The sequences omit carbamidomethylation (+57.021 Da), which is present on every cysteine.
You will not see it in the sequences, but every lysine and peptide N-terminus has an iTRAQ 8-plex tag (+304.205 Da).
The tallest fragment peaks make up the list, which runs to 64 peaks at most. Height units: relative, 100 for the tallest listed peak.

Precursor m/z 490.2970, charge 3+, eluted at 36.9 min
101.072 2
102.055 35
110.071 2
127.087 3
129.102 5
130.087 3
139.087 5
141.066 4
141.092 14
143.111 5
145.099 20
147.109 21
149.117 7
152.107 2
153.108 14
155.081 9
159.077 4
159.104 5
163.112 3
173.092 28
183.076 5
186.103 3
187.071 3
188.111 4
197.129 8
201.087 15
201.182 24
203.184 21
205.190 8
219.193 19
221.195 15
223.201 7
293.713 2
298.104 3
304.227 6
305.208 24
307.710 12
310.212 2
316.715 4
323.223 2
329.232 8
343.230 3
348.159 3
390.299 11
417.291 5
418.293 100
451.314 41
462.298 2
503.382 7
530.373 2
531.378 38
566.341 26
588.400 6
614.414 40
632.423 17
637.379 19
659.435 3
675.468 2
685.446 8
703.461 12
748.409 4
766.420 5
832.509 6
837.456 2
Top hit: LLTAEADK, almost certain, 99%
Mods: only the fixed ones
Theoretical neutral mass: 1467.8758 Da
Cleavages seen: 7 of 7
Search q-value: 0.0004
Neutral mass: 1467.869 Da
Stretches of unproven order: none
Peak identities:
| m/z | ion |
|---|---|
| 102.055 | imm. E |
| 155.081 | int TA-H2O |
| 159.077 | int AD-CO |
| 173.092 | int TA |
| 183.076 | int AE-H2O |
| 187.071 | int AD |
| 201.087 | int AE |
| 305.208 | whole tag |
| 390.299 | a1 |
| 418.293 | b1 |
| 451.314 | y1 |
| 503.382 | a2 |
| 531.378 | b2 |
| 566.341 | y2 |
| 614.414 | b3-H2O |
| 632.423 | b3 |
| 637.379 | y3 |
| 675.468 | a4 |
| 685.446 | b4-H2O |
| 703.461 | b4 |
| 748.409 | y4-H2O |
| 766.420 | y4 |
| 832.509 | b5 |
| 837.456 | y5 |

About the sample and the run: Sample: Capra hircus. Peptides were produced with trypsin as the protease. Measurements were performed with Q Exactive HF as the instrument.